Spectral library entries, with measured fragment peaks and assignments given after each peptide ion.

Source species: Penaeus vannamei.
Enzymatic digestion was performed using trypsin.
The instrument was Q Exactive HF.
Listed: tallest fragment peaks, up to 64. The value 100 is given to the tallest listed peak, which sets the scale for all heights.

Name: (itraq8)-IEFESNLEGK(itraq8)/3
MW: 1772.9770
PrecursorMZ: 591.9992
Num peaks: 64
102.055 22 Imm-E
130.050 3
143.101 10
143.110 5
145.099 20
145.110 5
163.110 5
181.061 2
183.113 3
184.072 3 int SN-H2O
188.110 3
199.071 5
200.139 6
201.182 32
202.083 12 int SN
215.139 6 int LE-CO
219.192 39
243.133 7 int LE
249.123 4 int EF-CO
250.151 3
259.105 3 int EF-H2O
270.144 8
277.117 13 int EF
290.151 5
305.209 14 cleaved tag
315.166 6 int SNL
346.138 5
347.705 5
388.148 3 int EFE-H2O
390.297 5 a1
399.186 3
401.184 6
406.161 3 int EFE
412.228 5
417.290 5
418.294 50 b1
419.196 3
451.316 18 y1
503.758 3
507.338 8
508.337 100 y2
519.338 4 a2
532.334 2
546.332 4
547.243 4
547.336 60 b2
569.307 9
619.369 15 y3-H2O
636.372 5
637.380 51 y3
666.408 5 a3
694.404 31 b3
750.464 8 y4
795.446 4
822.449 2
823.448 33 b4
892.471 15 b5-H2O
910.480 13 b5
962.472 3
996.521 5 a6
1006.510 9 b6-H2O
1023.520 4
1024.522 48 b6
1137.604 3 b7
Probability correct: 0.99

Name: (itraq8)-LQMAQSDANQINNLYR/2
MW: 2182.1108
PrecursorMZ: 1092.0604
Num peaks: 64
110.071 7
112.087 6 Imm-R-NH3
136.076 6 Imm-Y
139.087 12
141.093 38
145.100 9
147.109 35
149.117 10
157.097 9
158.093 5 y1-NH3
159.103 11
163.111 6
175.119 41 y1
201.182 14
203.183 31
205.190 11
219.018 20
219.192 10
221.194 19
223.200 6
253.079 10
304.221 14
305.205 24
338.181 11 y2
342.178 5 int INN
390.295 15 a1
418.290 100 b1
420.233 5
451.262 35 y3
518.355 11 a2
546.350 57 b2
548.284 6 y4-NH3
565.308 7 y4
566.294 16
649.390 8 a3
662.325 7 y5-NH3
677.391 28 b3
679.353 7 y5
748.423 19 b4
792.439 8 y6
876.482 12 b5
963.508 7 b6
992.544 10
1034.524 8 y8
1075.468 6
1078.553 18 b7
1083.538 10 precursor-NH3^2
1105.572 60 y9
1220.602 10 y10
1221.580 8
1307.631 11 y11
1308.617 6
1506.731 9 y13
1507.708 6
1638.754 7
1639.784 6
1748.819 5 y15-NH3
1749.783 7
1765.838 7 y15
1767.806 5
1878.898 8
1879.890 12
2037.014 5
2037.973 6
Probability correct: 0.99